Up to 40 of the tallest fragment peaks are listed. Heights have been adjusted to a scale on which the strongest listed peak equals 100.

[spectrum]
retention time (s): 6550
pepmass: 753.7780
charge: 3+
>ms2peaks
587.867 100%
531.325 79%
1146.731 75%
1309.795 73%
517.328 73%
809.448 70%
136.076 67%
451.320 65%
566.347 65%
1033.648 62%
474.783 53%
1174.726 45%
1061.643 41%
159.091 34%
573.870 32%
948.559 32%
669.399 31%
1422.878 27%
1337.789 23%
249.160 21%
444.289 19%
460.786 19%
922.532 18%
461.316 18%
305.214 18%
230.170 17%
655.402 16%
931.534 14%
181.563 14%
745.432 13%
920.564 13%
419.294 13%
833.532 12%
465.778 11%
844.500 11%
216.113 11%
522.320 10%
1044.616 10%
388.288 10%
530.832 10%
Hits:
* [+304.2071]-RPFGVSLLYIGWDK[+304.2071] (firm)
Modified residues: a TMTpro tag on the N-terminus and a TMTpro tag on K14
Calculated mass: 2258.3073 Da
Error: +2.2 ppm
Intensity explained: 78%
Bond coverage: 8 of 13
Measured neutral mass: 2258.312 Da
Labelled peaks: 451.320 = y1; 566.347 = y2; 809.448 = y4; 922.532 = y5; 461.316 = b1; 948.559 = b6; 474.783 = b6++; 1061.643 = b7; 531.325 = b7++; 1174.726 = b8; 587.867 = b8++; 1337.789 = b9; 669.399 = b9++; 745.432 = b4-NH3; 844.500 = b5-NH3; 931.534 = b6-NH3; 465.778 = b6-H2O++; 1044.616 = b7-NH3; 522.320 = b7-H2O++; 920.564 = a6; 1033.648 = a7; 1146.731 = a8; 1309.795 = a9; 136.076 = Y immonium; 159.091 = W immonium; 305.214 = tag ion

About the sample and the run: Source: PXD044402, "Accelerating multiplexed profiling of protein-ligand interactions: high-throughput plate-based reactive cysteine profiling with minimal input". Material from Homo sapiens was analysed. The sample: strain: HEK293T; material: cell lysate; extract: DBIA-labelled cysteine peptides, streptavidin enrichment. Protease for the digest: trypsin. Fragment spectra were generated by HCD and measured on Orbitrap Eclipse.